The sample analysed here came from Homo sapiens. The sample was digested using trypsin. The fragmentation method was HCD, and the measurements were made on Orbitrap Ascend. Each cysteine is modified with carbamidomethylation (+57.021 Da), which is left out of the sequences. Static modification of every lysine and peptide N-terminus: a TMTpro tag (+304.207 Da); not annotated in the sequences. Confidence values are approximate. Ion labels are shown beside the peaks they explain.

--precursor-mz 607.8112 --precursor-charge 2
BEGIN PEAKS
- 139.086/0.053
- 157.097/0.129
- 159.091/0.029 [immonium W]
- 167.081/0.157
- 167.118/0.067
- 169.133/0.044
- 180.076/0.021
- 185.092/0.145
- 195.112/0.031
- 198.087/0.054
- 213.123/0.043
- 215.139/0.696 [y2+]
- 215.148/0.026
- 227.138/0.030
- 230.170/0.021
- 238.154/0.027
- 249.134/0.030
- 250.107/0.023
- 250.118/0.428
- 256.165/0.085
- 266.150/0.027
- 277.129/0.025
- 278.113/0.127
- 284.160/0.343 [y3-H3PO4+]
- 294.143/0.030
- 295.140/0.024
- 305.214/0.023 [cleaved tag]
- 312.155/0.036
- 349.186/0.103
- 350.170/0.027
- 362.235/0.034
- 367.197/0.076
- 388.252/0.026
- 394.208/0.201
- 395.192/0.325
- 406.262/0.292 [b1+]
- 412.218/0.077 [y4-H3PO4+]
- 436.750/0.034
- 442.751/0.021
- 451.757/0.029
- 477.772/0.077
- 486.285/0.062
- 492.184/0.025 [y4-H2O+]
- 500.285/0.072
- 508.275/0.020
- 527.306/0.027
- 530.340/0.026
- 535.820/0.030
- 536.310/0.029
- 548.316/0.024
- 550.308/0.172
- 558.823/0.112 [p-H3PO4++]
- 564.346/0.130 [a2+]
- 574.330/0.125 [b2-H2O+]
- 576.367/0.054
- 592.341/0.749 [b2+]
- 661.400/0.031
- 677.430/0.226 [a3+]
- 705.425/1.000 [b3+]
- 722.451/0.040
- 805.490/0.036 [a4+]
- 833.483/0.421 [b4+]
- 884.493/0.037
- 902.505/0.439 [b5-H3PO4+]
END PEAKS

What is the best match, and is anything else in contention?
TWLQS(ph)PV
Match probability: 0.95

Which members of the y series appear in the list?
y2.

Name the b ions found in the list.
b1, b2, b3 and b4.